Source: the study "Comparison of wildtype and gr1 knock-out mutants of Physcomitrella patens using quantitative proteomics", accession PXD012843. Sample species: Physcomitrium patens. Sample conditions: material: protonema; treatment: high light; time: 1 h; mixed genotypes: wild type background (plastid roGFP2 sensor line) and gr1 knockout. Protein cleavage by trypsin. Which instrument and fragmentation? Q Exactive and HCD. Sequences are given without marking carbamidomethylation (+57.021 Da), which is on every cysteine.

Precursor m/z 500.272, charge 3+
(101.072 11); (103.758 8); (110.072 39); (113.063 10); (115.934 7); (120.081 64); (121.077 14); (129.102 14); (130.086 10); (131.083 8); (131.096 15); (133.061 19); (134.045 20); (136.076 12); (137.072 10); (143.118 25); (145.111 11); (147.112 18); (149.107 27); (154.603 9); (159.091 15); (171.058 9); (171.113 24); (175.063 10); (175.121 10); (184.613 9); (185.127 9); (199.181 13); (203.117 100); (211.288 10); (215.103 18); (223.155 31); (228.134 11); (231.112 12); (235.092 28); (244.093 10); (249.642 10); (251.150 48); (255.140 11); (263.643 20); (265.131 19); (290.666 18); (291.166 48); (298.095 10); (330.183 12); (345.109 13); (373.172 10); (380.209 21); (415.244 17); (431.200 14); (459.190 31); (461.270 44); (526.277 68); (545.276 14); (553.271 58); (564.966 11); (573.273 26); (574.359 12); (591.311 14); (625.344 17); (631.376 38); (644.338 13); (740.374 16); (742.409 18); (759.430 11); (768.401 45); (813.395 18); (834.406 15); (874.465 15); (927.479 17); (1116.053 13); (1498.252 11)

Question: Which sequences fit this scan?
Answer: HIFQVDQGLGIGSK 99%

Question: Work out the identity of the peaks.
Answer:
147.112 → y1
291.166 → y3
461.270 → y5
574.359 → y6
631.376 → y7
759.430 → y8
874.465 → y9
251.150 → b2
526.277 → b4
263.643 → b4^2+
625.344 → b5
740.374 → b6
129.102 → y1-18
130.086 → y1-17
742.409 → y8-17
380.209 → b3-18
223.155 → a2
228.134 → internal GLG
101.072 → immonium Q
110.072 → immonium H
120.081 → immonium F

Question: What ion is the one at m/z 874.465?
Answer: mz=874.465; ion=y9; description=the last 9 residues (DQGLGIGSK), charge 1+

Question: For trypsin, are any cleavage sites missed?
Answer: No.